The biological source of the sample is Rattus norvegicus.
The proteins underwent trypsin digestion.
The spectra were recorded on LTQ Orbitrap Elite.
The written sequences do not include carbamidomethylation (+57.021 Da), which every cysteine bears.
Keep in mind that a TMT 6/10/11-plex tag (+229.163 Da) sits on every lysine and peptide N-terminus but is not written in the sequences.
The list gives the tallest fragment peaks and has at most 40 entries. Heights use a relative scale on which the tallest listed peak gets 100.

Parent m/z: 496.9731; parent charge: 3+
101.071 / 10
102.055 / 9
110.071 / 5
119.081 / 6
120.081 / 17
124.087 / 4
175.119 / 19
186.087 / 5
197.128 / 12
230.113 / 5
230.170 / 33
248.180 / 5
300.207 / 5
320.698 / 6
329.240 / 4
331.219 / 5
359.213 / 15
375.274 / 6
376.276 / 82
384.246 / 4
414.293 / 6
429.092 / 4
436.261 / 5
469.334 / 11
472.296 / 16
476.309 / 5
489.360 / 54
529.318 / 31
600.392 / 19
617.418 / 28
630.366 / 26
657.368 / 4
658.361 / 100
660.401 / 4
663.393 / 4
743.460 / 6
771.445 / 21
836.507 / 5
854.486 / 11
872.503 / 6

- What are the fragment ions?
  y1 376.276
y2 489.360
y3 617.418
b1 359.213
b2 472.296
b3 529.318
b4 658.361
b5 771.445
y3-17 600.392
b6-18 854.486
a1 331.219
a4 630.366
TQ internal 230.113
imm Q 101.071
imm E 102.055
tag ion 230.170

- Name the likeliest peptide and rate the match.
  #1 EIGELTQLK	firm, 99%

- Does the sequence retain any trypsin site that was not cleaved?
  There are none.

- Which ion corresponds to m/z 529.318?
  The peak at m/z 529.318 is the ion b3, which here means the first 3 residues (EIG), charge 1+.